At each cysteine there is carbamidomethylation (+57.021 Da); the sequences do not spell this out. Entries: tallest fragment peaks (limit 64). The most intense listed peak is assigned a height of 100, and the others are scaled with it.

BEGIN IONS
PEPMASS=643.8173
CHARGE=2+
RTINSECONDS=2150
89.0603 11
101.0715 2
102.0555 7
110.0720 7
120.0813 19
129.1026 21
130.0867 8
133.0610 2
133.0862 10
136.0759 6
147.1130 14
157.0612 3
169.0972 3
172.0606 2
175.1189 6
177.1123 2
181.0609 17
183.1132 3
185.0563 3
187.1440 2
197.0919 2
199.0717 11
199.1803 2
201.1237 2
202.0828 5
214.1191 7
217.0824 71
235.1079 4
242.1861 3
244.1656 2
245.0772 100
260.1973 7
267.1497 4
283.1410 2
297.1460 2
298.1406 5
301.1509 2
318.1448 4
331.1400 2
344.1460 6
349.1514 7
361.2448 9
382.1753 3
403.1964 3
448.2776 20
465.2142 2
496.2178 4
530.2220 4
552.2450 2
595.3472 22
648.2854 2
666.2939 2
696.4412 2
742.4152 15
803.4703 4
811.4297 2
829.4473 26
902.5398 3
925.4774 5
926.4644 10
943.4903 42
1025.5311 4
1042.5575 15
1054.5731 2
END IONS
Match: DEVNSFFSTLK (confidence 99%)
Mods: none | Monoisotopic mass: 1285.6190 Da | Precursor error: +0.8 ppm | Backbone bonds with an ion: 9 of 10 | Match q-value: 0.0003 | Observed mass: 1285.620 Da
Labelled peaks:
245.0772	b2
217.0824	a2
943.4903	y8
829.4473	y7
595.3472	y5
129.1026	y1-18
448.2776	y4
120.0813	imm(F)
1042.5575	y9
742.4152	y6
147.1130	y1
926.4644	y8-17
361.2448	y3
130.0867	y1-17
102.0555	imm(E)
349.1514	internal-NSF
260.1973	y2
214.1191	internal-VN
344.1460	b3
925.4774	y8-18
202.0828	internal-NS
1025.5311	y9-17
496.2178	internal-NSFF
235.1079	internal-SF
382.1753	internal-SFF
242.1861	y2-18
301.1509	internal-VNS
331.1400	internal-NSF-18
811.4297	y7-18
283.1410	internal-VNS-18

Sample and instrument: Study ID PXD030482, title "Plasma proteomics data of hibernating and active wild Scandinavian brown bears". Sample source (organism): Ursus arctos arctos. Sample details: material: blood plasma (EDTA); extract: 50K MWCO filter permeate. Cleavage enzyme: trypsin. The fragmentation method was HCD, and the measurements were made on Q Exactive HF.